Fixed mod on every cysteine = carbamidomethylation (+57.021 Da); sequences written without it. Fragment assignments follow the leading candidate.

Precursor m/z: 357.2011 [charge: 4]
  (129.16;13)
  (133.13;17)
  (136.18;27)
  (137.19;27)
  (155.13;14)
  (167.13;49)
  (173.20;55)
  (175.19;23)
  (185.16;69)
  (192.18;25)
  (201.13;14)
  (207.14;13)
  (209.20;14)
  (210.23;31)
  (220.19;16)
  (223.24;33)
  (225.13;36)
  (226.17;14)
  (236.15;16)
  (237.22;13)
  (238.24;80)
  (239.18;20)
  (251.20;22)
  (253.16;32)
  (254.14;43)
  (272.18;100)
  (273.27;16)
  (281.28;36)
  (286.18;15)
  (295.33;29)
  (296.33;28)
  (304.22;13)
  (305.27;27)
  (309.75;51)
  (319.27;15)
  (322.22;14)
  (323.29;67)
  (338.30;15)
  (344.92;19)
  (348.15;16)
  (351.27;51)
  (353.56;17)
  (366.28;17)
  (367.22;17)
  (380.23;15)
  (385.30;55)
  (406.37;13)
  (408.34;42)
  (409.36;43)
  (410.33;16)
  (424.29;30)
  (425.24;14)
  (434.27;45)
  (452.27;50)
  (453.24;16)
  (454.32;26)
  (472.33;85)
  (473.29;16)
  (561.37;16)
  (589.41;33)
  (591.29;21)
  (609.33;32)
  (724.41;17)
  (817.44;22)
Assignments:
185.16: y1 +R(+10.01)
272.18: y2 +S
385.30: y3 +L
472.33: y4 +S
609.33: y5 +H
305.27: y5²⁺
724.41: y6 +D
238.24: b2 +R(+10.01)A
351.27: b3 +L
452.27: b4 +T
589.41: b5 +H
295.33: b5²⁺
817.44: b7 +ID
409.36: b7²⁺
167.13: y1-H2O
367.22: y3-H2O
454.32: y4-H2O
220.19: b2-H2O
434.27: b4-H2O
210.23: a2
323.29: a3
561.37: a5
453.24: b4 isotope
473.29: y4 isotope
Putative peptide: R(+10.01)ALTHIDHSLSR(+10.01)
Estimated probability: 0.99
Not ruled out: n/a
PTMs: a heavy SILAC label on R1 and a heavy SILAC label on R12; Elemental formula: C47[13C]12H100N14[15N]8O18; Intensity explained: 53%; Backbone bonds with an ion: 10 of 11; Protein: Methionine--tRNA ligase, cytoplasmic (MARS1, P56192)

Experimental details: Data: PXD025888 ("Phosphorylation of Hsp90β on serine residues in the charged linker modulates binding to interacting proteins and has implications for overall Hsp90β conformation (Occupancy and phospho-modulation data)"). The sample material stems from Homo sapiens. Acquired on Orbitrap Fusion. Fragment m/z values are accurate only to about 0.5.